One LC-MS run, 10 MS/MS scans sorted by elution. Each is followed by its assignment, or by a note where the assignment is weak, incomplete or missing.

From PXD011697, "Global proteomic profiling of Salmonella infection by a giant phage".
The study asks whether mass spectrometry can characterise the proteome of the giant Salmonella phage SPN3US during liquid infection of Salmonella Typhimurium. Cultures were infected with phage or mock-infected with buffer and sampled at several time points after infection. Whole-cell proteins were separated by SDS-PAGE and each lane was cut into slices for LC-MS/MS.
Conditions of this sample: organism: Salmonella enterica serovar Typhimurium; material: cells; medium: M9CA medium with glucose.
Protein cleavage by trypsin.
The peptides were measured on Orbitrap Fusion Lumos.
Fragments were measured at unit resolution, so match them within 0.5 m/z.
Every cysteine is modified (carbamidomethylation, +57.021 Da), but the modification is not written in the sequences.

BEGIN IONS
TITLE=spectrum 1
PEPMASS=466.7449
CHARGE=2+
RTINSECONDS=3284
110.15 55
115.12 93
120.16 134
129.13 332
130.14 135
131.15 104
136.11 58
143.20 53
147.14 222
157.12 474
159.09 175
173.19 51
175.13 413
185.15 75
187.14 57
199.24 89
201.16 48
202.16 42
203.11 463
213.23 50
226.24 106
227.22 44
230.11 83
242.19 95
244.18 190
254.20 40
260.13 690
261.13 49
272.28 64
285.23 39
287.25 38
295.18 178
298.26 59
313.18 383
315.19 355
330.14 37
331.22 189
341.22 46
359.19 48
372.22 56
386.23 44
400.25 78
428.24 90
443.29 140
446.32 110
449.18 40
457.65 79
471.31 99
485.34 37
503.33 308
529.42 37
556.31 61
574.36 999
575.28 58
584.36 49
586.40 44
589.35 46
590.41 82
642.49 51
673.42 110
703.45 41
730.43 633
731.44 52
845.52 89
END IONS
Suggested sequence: SDGVAGWIK (0.99)
Identified fragments: 129.13 y1-H2O, 147.14 y1, 159.09 imm(W), 175.13 a2, 185.15 b2-H2O, 203.11 b2, 242.19 y2-H2O or b3-H2O, 260.13 b3 or y2, 331.22 a4, 341.22 b4-H2O, 359.19 b4, 428.24 y3-H2O, 446.32 y3, 485.34 y4-H2O, 503.33 y4, 556.31 y5-H2O, 574.36 y5, 575.28 y5 iso1, 673.42 y6, 730.43 y7, 731.44 y7 iso1, 845.52 y8

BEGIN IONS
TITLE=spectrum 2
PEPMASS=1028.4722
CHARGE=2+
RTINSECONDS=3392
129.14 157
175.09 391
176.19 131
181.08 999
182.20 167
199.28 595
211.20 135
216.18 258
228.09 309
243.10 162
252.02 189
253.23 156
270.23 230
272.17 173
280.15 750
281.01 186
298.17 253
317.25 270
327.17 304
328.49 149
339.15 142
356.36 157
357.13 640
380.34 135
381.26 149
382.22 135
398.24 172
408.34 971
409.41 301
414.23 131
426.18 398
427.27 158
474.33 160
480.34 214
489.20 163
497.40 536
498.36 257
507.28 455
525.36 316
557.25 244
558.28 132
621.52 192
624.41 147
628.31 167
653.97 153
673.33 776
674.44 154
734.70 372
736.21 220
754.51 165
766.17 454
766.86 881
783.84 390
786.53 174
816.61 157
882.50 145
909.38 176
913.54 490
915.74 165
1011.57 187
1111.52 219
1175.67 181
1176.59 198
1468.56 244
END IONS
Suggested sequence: AGVPTVPGSDGPLGDDM[Oxidation]NANR (0.99)
Identified fragments: 129.14 b2, 175.09 y1, 228.09 b3, 272.17 y2-NH3, 398.24 a5, 408.34 b5-H2O, 409.41 b5-H2O iso1, 426.18 b5, 427.27 b5 iso1, 474.33 y4, 507.28 b6-H2O, 525.36 b6, 736.21 y6, 766.17 b9 or y15^2, 1175.67 y11

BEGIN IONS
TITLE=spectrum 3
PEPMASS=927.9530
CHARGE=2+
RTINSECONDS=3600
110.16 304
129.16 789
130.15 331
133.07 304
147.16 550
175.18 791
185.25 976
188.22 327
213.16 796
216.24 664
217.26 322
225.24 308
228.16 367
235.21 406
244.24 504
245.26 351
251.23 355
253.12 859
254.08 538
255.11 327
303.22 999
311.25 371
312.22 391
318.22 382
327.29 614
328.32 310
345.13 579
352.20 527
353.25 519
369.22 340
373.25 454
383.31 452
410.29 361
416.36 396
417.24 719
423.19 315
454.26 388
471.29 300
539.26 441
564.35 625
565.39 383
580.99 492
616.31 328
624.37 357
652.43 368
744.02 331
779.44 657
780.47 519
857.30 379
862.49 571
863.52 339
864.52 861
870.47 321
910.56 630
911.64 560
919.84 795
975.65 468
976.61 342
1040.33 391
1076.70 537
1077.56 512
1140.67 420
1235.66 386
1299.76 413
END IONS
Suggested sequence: VLNTESATLM[Oxidation]SQFNQR (0.99)
Identified fragments: 175.18 y1, 185.25 a2, 213.16 b2, 303.22 y2, 327.29 b3, 410.29 b4-H2O, 417.24 y3, 564.35 y4, 779.44 y6, 1140.67 y9

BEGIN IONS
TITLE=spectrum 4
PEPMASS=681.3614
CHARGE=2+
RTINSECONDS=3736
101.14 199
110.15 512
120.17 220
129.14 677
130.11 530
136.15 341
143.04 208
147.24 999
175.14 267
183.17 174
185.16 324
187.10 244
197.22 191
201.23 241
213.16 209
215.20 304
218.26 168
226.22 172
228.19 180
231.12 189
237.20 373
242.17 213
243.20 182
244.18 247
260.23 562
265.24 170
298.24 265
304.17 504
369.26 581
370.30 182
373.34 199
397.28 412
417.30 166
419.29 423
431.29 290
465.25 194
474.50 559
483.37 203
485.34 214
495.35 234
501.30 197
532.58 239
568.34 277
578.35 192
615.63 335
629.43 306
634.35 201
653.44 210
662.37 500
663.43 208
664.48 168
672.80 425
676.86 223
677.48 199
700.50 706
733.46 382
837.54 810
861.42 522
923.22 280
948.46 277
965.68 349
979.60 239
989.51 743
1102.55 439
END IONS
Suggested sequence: [Gln->pyro-Glu]-QDAVQHAQQLLK (0.99)
Identified fragments: 110.15 imm(H), 129.14 y1-H2O, 147.24 y1, 242.17 y2-H2O, 260.23 y2, 298.24 b3, 369.26 a4, 373.34 y3, 397.28 b4, 419.29 y7^2, 431.29 b8^2, 483.37 y4-H2O or y8^2, 495.35 b9^2, 501.30 y4, 568.34 y10^2, 629.43 y5, 634.35 a6, 662.37 b6, 663.43 b6 iso1, 672.80 parent-H2O^2, 700.50 y6, 733.46 b7, 837.54 y7, 861.42 b8, 965.68 y8, 989.51 b9, 1102.55 b10

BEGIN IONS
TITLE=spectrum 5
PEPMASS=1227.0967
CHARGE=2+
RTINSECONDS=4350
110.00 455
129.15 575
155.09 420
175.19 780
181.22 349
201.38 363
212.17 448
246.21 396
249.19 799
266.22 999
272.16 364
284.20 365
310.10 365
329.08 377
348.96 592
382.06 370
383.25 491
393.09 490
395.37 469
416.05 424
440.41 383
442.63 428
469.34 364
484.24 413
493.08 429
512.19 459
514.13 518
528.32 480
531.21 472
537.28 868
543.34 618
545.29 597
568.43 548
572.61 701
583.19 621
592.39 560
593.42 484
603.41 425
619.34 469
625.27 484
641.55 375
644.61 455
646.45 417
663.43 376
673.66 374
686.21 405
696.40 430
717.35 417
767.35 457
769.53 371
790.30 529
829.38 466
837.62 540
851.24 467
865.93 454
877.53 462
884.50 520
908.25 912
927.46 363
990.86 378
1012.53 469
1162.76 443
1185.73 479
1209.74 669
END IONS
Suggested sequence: KDNYAAANFSEGHYLQVEVAAR (0.90)
Identified fragments: 110.00 imm(H), 175.19 y1, 246.21 y2, 545.29 y5, 592.39 b5, 644.61 y6, 663.43 b6, 1185.73 y10

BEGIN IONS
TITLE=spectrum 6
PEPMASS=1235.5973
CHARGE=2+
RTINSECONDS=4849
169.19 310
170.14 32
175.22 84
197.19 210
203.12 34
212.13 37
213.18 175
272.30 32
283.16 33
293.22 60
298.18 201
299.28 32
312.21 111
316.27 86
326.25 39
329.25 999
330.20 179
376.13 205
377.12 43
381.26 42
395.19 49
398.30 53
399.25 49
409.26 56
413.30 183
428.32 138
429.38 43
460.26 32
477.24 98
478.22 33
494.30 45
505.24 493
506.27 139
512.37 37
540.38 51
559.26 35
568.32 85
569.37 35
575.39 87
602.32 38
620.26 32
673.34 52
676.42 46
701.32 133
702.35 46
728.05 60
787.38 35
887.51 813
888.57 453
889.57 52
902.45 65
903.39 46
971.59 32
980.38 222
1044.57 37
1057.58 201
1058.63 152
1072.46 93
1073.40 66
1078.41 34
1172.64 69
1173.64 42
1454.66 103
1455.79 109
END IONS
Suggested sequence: DSIPVPDYEPNADGIPNTFVPGR (0.99)
Identified fragments: 175.22 y1, 203.12 b2, 298.18 b3-H2O, 312.21 y3-NH3, 316.27 b3, 329.25 y3, 395.19 b4-H2O, 413.30 b4, 428.32 y4, 429.38 y4 iso1, 494.30 b5-H2O, 512.37 b5, 575.39 y5, 676.42 y6, 728.05 y14^2, 887.51 y8 or b8, 980.38 y18^2, 1057.58 y10, 1058.63 y10 iso1, 1172.64 y11, 1173.64 y11 iso1, 1454.66 y14, 1455.79 y14 iso1

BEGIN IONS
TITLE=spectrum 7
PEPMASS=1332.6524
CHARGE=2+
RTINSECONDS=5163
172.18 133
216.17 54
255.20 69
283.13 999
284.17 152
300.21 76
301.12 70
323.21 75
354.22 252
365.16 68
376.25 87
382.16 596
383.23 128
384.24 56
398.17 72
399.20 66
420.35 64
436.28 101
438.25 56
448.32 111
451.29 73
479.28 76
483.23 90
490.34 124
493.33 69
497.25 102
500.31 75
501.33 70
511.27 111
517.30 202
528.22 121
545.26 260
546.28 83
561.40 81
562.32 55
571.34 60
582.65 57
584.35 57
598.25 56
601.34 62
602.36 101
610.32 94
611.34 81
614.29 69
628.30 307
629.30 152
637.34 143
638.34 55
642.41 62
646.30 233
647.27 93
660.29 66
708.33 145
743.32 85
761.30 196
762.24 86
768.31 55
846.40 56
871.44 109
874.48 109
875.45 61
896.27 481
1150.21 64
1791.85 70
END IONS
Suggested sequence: DIPGQVYTPPQLGTYYYAFNTQK (0.90)
Identified fragments: 365.16 b4-H2O, 376.25 y3, 383.23 b4, 483.23 a5, 490.34 y4, 493.33 b5-H2O, 511.27 b5, 610.32 b6, 637.34 y5, 638.34 y5 iso1, 708.33 y6, 846.40 a8, 871.44 y7, 874.48 b8, 875.45 b8 iso1, 896.27 y15^2

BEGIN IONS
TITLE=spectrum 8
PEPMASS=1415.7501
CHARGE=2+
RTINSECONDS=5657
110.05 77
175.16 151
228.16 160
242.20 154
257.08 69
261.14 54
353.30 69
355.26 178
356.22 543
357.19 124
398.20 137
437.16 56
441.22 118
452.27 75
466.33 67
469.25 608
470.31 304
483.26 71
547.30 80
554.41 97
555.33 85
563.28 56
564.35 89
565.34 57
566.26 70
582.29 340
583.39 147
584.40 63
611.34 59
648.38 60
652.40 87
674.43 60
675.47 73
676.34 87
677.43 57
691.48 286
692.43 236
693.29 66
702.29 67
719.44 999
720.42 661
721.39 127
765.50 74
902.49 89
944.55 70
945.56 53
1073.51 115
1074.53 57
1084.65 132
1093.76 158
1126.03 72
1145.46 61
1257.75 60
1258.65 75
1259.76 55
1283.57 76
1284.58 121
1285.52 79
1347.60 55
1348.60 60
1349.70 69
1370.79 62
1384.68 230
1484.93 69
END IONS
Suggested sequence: VQQLIHPGAEALLLPNPISVEM[Oxidation]SAMR (0.60) / VQQLIHPGAEALLLPNPISVEMSAM[Oxidation]R (0.30)
Identified fragments (top candidate): 110.05 imm(H), 175.16 y1, 228.16 b2, 356.22 b3, 357.19 b3 iso1, 441.22 a4, 452.27 b4-NH3, 469.25 b4, 554.41 a5, 564.35 b5-H2O, 582.29 b5, 583.39 b5 iso1, 611.34 y5, 691.48 a6, 702.29 b6-NH3, 719.44 b6, 944.55 b9, 945.56 b9 iso1, 1073.51 b10, 1074.53 b10 iso1, 1257.75 b12, 1347.60 y12, 1370.79 b13

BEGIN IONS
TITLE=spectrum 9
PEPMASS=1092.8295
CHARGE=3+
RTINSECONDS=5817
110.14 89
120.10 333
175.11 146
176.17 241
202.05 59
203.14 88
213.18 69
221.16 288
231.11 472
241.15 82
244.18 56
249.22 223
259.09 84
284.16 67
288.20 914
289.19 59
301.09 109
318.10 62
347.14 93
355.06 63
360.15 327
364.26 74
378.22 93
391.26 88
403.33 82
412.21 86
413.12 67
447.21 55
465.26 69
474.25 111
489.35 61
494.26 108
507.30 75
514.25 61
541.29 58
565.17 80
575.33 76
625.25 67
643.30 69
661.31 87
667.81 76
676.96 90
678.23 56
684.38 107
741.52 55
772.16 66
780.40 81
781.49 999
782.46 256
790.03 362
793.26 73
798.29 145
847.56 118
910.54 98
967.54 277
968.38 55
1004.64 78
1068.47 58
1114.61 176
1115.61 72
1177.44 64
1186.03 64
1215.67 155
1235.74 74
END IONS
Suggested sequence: YVSPEEFDEMKAEALAM[Oxidation]GFTHAACGPFVR (0.60) / YVSPEEFDEM[Oxidation]KAEALAMGFTHAACGPFVR (0.25) / other (0.15)
Identified fragments (top candidate): 110.14 imm(H), 120.10 imm(F), 175.11 y1, 288.20 y5^2, 403.33 y3-H2O, 447.21 b4, 575.33 y5, 684.38 y19^3, 967.54 b8, 968.38 b8 iso1, 1068.47 a9

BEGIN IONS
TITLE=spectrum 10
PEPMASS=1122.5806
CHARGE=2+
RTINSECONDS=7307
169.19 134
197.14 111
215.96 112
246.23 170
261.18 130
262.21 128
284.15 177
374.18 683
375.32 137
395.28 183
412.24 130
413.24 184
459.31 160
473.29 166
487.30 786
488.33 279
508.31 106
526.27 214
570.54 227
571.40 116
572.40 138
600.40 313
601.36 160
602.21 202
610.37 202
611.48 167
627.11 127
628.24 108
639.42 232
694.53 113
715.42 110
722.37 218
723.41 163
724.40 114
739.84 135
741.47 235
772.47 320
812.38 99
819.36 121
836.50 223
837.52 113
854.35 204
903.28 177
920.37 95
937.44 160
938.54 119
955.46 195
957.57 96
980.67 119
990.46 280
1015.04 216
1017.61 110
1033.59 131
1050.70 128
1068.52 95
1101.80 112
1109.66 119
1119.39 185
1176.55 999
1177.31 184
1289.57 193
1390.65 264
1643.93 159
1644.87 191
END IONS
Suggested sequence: NTPVSELITLGESMGLENLAR (0.99)
Identified fragments: 215.96 b2, 246.23 y2, 395.28 b4-NH3, 412.24 b4, 473.29 y4, 600.40 a6, 602.21 y5, 610.37 b6-H2O, 715.42 y6, 741.47 b7, 772.47 y7, 836.50 b8-H2O, 854.35 b8, 903.28 y8, 937.44 b9-H2O, 955.46 b9, 990.46 y9, 1015.04 y19^2, 1068.52 b10, 1119.39 y10, 1176.55 y11, 1289.57 y12, 1390.65 y13